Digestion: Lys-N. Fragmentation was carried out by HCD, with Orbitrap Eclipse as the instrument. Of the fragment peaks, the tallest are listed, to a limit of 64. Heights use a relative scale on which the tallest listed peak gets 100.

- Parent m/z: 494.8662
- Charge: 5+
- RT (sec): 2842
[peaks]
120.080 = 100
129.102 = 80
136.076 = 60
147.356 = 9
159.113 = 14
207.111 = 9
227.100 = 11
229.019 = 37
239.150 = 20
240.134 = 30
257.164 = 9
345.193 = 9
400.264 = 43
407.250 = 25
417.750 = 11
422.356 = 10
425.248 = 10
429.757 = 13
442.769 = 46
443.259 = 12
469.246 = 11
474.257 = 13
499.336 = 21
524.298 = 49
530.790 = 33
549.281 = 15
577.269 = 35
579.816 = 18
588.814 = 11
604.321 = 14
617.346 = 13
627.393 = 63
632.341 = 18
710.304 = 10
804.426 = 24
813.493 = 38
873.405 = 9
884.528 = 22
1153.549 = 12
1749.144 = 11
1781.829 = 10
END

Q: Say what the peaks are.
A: y3 +PRK = 400.26, y4 +V = 499.34, y5 +Q = 627.39, y7 +SV = 813.49, y7++ = 407.25, y8 +A = 884.53, y8++ = 442.77, y9++ +Y = 524.30, y10++ +E = 588.81, y11++ +S = 632.34, y21^5 = 469.25, b2 +KQ = 257.16, b4 +PA = 425.25, b10++ = 530.79, b11++ +F = 604.32, y1-H2O = 129.10, y10-H2O++ = 579.82, b2-H2O = 239.15, b2-NH3 = 240.13, b2-H2O++ = 120.08, internal PE = 227.10, imm(Y) = 136.08

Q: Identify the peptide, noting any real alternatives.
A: KQPAPKPEPSFSEYASVQVPRK (confidence 99%)